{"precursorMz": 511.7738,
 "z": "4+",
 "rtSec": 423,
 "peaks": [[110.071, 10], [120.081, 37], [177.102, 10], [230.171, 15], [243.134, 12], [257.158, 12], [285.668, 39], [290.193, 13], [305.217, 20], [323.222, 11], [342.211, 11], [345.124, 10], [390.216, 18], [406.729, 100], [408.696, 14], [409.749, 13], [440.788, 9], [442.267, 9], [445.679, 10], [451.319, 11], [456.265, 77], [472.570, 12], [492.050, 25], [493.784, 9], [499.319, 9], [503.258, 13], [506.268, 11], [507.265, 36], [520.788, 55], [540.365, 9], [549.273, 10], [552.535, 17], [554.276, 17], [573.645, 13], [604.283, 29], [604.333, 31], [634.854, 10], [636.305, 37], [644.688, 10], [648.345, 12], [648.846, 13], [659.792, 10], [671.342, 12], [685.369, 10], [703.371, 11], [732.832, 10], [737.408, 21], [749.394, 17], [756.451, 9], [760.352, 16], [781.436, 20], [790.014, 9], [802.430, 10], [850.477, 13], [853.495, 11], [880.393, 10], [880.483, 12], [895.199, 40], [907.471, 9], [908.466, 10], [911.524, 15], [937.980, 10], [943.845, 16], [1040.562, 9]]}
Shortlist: {"(tmtpro)-AHGLEVEPSALEQGFR": "high"}
Monoisotopic mass: 2043.0710 Da
Precursor error: -2.4 ppm
Matched intensity: 45%
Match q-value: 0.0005
Protein: Haloacid dehalogenase-like hydrolase domain-containing protein 3 (HDHD3, Q9BSH5)
Position in protein: 35-50
Taxon: Homo sapiens
Order taken from the database: A1-H2, S9-A10, Q13-R16
Annotated peaks: Imm-H = 110.07, Imm-F = 120.08, LE internal = 243.13, b2++ = 257.16, b3++ = 285.67, b4++ = 342.21, b5++ = 406.73, b6++ = 456.27, y4 = 507.27, b7++ = 520.79, y5 = 636.31, b10++ = 648.35, b10++ isotope = 648.85, y6 = 749.39, y7-H2O = 802.43, y8 = 907.47, y8 isotope = 908.47, b6 = 911.52, b7 = 1040.56

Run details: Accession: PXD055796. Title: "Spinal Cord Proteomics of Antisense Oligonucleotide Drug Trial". The specimen is from Homo sapiens. Experimental condition: run type: fraction series; material: spinal cord tissue; extract: high-pH reversed-phase peptide fraction; fraction: 60. Protein digestion was performed with trypsin. Instrument = Orbitrap Astral; fragmentation = HCD.